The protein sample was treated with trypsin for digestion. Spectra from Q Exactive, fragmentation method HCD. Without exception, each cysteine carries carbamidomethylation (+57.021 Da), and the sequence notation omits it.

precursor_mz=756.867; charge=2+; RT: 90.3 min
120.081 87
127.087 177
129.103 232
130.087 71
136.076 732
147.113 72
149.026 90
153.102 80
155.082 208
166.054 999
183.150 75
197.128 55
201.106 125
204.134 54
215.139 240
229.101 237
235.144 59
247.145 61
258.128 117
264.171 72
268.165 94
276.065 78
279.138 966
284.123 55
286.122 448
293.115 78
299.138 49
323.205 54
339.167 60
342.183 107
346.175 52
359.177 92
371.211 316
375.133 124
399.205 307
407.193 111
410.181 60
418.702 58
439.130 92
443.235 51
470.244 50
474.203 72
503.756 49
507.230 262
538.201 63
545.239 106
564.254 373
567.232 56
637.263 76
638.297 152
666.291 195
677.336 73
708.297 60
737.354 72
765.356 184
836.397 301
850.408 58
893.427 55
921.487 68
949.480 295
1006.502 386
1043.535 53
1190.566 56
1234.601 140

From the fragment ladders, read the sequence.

Precursor m/z 756.867, charge 2+, neutral mass 1511.719 Da.

y ladder, read from the C-terminal end, beginning with water plus a proton (19.018):
y1 166.054: +147.036 = M(+15.99)
y2 279.138: +113.084 = L/I
y3 410.181: +131.043 = M
y4 507.230: +97.049 = P
y5 564.254: +57.024 = G
y6 677.336: +113.082 = L/I
Gap between the last y ion and the whole peptide (MH+): 835.39 = an open gap

b ladder as read from the N-terminus, with a proton (1.007) as the base:
b 407.193: +406.186 = an open gap
b 567.232: +160.039 = C(+57.02)
b 666.291: +99.059 = V
b 765.356: +99.065 = V
b 836.397: +71.041 = A
b 949.480: +113.083 = L/I
b 1006.502: +57.022 = G
b 1234.601: +228.099 = tentatively D + L/I, or E + V, or M + P, or N + N, order unknown
Last b ion to whole peptide (MH+, less water): 260.12 = tentatively L/I + M(+15.99), or P + Y, order unknown

What the steps support is {406.186}CVVALGPMLM[Oxidation]; they leave the rest open. Read L as L or I.

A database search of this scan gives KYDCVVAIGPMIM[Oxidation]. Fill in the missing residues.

The gap of 406.186 is KYD, calculated 406.185.
Its calculated mass is 1511.719 Da, and the precursor gives 1511.719.

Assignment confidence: 99%
Annotation:
166.054,y1
279.138,y2
136.076,imm. Y
286.122,GPM internal
1006.502,b9
564.254,y5
399.205,IGPM internal
836.397,b7
949.480,b8
507.230,y4
215.139,y2-CH4SO
229.101,PM internal
155.082,GP internal
666.291,b5
765.356,b6
127.087,GP-CO internal
638.297,a5
1234.601,b11
201.106,PM-CO internal
375.133,DCV internal
407.193,b3
342.183,PMI internal
268.165,IGP internal
359.177,CVV internal
439.130,YDC internal
276.065,DC internal
677.336,y6
264.171,a2
474.203,DCVV internal
921.487,a8
538.201,YDCV internal
410.181,y3
418.702,b7++
567.232,b4
443.235,y4-CH4SO
503.756,b9++